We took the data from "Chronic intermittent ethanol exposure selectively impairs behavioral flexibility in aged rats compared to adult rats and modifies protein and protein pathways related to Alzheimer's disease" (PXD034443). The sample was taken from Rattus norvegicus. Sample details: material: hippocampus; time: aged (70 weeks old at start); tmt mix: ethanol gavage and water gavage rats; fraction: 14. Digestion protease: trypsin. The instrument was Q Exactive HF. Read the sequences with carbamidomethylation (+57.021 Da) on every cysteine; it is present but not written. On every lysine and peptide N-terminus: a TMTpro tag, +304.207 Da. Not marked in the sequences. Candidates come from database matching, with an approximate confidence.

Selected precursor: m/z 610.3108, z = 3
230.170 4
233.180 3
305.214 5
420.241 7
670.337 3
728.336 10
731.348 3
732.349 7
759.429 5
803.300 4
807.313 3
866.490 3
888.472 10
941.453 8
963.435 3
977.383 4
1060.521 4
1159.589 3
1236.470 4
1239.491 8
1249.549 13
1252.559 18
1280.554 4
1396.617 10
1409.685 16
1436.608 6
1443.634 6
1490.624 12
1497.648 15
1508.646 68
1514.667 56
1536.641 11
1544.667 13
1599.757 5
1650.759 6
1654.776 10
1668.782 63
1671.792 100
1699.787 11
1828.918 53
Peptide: not identified
Observed mass: 1827.911 Da